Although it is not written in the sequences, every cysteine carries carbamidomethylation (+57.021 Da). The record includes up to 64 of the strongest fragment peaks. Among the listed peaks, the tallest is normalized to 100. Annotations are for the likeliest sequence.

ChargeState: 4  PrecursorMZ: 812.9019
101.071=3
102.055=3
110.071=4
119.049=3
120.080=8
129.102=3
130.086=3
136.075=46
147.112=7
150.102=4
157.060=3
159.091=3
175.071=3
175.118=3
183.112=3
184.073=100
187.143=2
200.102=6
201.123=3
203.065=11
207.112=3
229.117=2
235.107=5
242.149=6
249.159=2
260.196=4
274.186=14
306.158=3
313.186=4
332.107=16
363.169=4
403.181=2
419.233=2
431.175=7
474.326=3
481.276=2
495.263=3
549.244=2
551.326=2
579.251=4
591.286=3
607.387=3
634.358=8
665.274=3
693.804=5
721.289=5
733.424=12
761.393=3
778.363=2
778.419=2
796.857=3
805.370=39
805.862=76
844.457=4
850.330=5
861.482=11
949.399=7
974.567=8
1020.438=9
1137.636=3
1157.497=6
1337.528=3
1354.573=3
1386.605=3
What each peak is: 147.112 = y1 +K; 260.196 = y2 +L; 187.143 = y3^2 +L; 474.326 = y4 +T; 634.358 = y5 +C; 733.424 = y6 +V; 861.482 = y7 +Q; 974.567 = y8 +L; 1137.636 = y9 +Y; 203.065 = b2 +SD; 332.107 = b3 +E; 431.175 = b4 +V; 665.274 = b6 +YA; 778.363 = b7 +L; 129.102 = y1-H2O; 130.086 = y1-NH3; 844.457 = y7-NH3; 175.071 = a2; 403.181 = a4; 242.149 = internal-ALG; 313.186 = internal-ALGA; 101.071 = immonium Q; 102.055 = immonium E; 110.071 = immonium H; 120.080 = immonium F; 136.075 = immonium Y
Call: SDEVYALGAFDGLHTVEGSYYLQVCTLLK, very high, 99%
Modifications: only the fixed ones
Formula: C147H222N34O47S
Calculated monoisotopic mass: 3247.5747 Da
Error: +1.2 ppm
Intensity explained: 35%
Backbone bonds with an ion: 14 of 28
Neutral mass: 3247.578 Da

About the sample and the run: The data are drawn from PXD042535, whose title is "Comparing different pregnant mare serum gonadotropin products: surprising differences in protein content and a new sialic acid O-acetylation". The analysed material came from Equus caballus. The digesting enzyme was trypsin. The data come from Q Exactive.